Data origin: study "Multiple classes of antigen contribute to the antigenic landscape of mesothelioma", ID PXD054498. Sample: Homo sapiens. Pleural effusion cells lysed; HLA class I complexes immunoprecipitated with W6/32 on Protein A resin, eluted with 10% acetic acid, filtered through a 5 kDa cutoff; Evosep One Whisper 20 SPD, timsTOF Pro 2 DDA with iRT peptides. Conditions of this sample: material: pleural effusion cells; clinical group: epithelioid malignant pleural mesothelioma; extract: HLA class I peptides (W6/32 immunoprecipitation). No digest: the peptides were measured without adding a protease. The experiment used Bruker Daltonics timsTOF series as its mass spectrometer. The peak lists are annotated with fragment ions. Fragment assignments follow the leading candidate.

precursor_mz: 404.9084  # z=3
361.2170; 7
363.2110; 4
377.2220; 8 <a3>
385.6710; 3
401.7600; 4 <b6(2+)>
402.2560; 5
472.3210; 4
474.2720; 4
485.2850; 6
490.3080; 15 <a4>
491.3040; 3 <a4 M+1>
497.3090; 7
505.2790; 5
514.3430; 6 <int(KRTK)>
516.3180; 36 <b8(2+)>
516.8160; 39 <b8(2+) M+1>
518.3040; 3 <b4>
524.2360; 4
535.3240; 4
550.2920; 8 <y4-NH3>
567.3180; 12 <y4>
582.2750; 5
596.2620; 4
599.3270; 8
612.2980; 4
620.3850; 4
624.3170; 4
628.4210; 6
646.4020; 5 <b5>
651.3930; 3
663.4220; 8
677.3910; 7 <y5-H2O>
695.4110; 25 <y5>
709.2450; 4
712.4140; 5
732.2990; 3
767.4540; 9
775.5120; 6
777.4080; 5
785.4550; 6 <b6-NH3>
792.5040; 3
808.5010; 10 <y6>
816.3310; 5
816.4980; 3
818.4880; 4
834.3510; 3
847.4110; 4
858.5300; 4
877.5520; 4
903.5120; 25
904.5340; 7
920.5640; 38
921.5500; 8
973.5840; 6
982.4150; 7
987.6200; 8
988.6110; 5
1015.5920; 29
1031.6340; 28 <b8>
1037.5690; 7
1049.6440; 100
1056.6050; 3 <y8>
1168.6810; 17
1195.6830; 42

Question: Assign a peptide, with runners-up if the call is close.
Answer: RTFLKRTKY, very high

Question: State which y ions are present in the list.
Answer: y4, y5, y6 and y8.

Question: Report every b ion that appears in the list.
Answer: b4, b5, b6 and b8.

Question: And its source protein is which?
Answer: Nucleoside diphosphate kinase homolog 7 (NME7, Q9Y5B8), residues 44 to 52.